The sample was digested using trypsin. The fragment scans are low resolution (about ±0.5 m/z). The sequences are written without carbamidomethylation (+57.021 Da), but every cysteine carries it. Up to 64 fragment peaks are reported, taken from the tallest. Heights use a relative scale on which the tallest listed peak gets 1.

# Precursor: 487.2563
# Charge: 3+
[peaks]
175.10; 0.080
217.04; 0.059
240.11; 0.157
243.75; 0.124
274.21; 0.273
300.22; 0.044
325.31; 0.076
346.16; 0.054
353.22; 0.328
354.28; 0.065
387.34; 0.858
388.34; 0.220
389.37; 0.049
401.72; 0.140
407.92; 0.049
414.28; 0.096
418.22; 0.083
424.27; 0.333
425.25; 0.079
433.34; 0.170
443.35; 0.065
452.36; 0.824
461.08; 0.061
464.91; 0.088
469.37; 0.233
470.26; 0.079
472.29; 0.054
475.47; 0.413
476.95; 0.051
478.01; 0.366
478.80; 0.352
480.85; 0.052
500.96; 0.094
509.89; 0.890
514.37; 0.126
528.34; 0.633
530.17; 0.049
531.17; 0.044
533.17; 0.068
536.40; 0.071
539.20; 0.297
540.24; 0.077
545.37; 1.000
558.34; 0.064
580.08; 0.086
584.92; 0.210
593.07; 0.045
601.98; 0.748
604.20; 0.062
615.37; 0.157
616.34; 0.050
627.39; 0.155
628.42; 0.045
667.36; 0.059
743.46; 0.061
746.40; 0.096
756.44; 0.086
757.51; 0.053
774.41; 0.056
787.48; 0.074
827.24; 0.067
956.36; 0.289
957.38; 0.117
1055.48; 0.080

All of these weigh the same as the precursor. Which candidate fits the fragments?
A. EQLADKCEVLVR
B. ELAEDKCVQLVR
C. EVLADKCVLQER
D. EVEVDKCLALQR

Choose A, EQLADKCEVLVR.

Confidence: firm
Interpreted peaks: y(9)^2 = 545.37, y(8)^2 = 509.89, y(3) = 387.34, y(7)^2 = 452.36, y(10)^2 = 601.98, b(9)-18^2 = 528.34, b(4)-18 = 424.27, b(3)-18 = 353.22, b(5)-18 = 539.20, b(8)-18 = 956.36, y(2) = 274.21, y(4)-17 = 469.37, b(10)-18^2 = 584.92, y(5) = 615.37, b(2)-18 = 240.11, y(10)^3 = 401.72, y(4)^2 = 243.75, b(8)-18 M+1 = 957.38, b(7)-18^2 or a(4) = 414.28, y(8)-18^2 = 500.96, y(1) = 175.10, b(9)-18 = 1055.48, y(4)-17 M+1 = 470.26, b(6)-18 = 667.36, y(5) M+1 = 616.34